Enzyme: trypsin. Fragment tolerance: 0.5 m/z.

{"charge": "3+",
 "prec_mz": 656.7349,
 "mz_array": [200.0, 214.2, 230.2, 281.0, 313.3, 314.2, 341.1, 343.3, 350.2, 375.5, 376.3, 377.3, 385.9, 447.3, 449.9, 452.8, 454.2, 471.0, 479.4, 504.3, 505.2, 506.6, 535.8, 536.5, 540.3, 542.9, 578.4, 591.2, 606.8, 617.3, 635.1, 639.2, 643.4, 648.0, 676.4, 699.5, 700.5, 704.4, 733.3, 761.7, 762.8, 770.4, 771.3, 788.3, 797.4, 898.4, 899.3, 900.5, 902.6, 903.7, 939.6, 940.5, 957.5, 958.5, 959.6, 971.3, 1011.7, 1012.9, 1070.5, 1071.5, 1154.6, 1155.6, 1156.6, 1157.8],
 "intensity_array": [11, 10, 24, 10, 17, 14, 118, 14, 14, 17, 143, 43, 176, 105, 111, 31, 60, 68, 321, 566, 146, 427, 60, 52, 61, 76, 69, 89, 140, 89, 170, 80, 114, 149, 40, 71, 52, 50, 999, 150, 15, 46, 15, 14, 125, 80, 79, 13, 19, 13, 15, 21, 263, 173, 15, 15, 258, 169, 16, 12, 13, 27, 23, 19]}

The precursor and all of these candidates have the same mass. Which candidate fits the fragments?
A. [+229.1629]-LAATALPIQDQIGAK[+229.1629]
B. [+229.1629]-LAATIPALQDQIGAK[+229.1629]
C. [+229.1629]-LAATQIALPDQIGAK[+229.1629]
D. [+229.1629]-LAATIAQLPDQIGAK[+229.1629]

D, which is [+229.1629]-LAATIAQLPDQIGAK[+229.1629]. The b and y ion matches total 6 for A, 7 for B, 11 for C and 14 for D.

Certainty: 0.99
Assignments:
- y1 +K[+229.1629], 376.3
- y2 +A, 447.3
- y3 +G, 504.3
- y4 +I, 617.3
- y7 +PDQ, 957.5
- y7 2+, 479.4
- y8 2+ +L, 535.8
- y10 2+ +AQ, 635.1
- b5, 699.5
- b6 +A, 770.4
- b6 2+, 385.9
- b7 +Q, 898.4
- b7 2+, 449.9
- b8 +L, 1011.7
- b8 2+, 506.6
- b11 2+ +PDQ, 676.4
- b12 2+ +I, 733.3
- b13 2+ +G, 761.7
- b14 2+ +A, 797.4
- y7-NH3, 940.5
- y1 M+1, 377.3
- y3 M+1, 505.2
- b6 M+1, 771.3
- y7 M+1, 958.5
- b8 M+1, 1012.9